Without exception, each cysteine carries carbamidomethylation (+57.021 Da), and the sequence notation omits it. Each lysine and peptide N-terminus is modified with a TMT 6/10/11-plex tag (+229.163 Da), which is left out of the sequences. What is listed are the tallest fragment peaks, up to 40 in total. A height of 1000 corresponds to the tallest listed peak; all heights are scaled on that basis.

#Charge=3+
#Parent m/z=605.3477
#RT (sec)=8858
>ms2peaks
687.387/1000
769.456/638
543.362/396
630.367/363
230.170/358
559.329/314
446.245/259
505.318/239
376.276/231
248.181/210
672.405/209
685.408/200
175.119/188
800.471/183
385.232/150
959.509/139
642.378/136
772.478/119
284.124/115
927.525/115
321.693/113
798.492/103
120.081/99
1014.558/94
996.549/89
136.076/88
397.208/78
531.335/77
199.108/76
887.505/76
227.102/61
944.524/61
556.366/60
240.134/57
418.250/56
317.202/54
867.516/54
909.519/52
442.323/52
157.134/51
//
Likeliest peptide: SELAGLSGTPEGLVVR (high)
PTMs: only the fixed ones
Formula: C76[13C]4H137N20[15N]O26
Precursor mass error: +3.6 ppm
Explained intensity: 74%
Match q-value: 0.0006
Source protein: Superkiller complex protein 2 (SKIC2, Q15477)
Taxon: Homo sapiens
Measured neutral mass: 1813.021 Da
Specificity: one end was not made by the enzyme
Order not shown by the fragments: G12-V15
Peak annotations:
| m/z | ion |
|---|---|
| 175.119 | y1 |
| 199.108 | internal TP |
| 227.102 | internal PE |
| 230.170 | cleaved tag |
| 284.124 | internal PEG |
| 317.202 | b1 |
| 385.232 | y7²⁺ |
| 397.208 | internal PEGL |
| 418.250 | a2 |
| 446.245 | b2 |
| 531.335 | a3 |
| 543.362 | y5 |
| 559.329 | b3 |
| 630.367 | b4 |
| 672.405 | y6 |
| 687.387 | b5 |
| 769.456 | y7 |
| 772.478 | a6 |
| 800.471 | b6 |
| 887.505 | b7 |
| 909.519 | y9-H2O |
| 927.525 | y9 |
| 944.524 | b8 |
| 996.549 | y10-H2O |
| 1014.558 | y10 |

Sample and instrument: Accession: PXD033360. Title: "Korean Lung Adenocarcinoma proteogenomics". The sample material stems from Homo sapiens. Experimental condition: material: lung tissue; clinical group: never-smoker lung adenocarcinoma without EGFR or ALK alteration; extract: tryptic peptides, high-pH reversed-phase fraction, global proteome; fraction: 10. Proteolysis was carried out with trypsin. Acquisition: HCD on Q Exactive.